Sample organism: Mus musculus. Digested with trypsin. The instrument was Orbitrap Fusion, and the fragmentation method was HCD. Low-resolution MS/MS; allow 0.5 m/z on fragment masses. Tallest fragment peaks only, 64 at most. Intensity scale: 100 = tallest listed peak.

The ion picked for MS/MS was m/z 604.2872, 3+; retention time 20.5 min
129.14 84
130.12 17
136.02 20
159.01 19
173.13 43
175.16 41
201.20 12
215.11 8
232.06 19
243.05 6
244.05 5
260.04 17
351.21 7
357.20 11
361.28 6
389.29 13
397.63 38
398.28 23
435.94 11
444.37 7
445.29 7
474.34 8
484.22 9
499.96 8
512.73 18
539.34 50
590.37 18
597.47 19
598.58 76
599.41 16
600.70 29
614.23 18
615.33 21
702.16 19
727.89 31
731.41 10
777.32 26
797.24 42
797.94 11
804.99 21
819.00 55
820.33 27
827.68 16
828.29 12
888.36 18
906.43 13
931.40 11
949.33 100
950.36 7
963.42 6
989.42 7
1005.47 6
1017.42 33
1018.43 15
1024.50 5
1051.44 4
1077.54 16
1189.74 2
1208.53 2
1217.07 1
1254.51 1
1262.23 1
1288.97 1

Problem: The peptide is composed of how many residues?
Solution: 14 residues long.

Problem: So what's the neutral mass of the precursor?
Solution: Result 1809.840 Da; calc: (m/z − 1.00728) × 3.

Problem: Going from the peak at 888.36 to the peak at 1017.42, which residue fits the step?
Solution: Observed 129.06, residue mass 129.04, matched to glutamate (E).

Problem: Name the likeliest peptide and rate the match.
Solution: SLREESWEYGRNER
Estimated confidence: high

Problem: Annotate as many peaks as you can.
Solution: 136.02 imm Y, 159.01 imm W, 173.13 a2, 175.16 y1, 201.20 b2, 357.20 b3, 397.63 y6(2+), 435.94 b7-18(2+), 614.23 y5-17, 615.33 b5, 702.16 b6, 727.89 y11(2+), 777.32 y6-17, 819.00 b13(2+), 888.36 b7, 906.43 y7-17, 1017.42 b8, 1018.43 b8 isotope

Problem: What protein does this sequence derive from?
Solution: Putative RNA-binding protein Luc7-like 1 (Luc7l, Q9CYI4), residues 331 to 344.

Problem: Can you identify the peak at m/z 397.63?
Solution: The peak at m/z 397.63 belongs to y6(2+), i.e. the last 6 residues (YGRNER), charge 2+.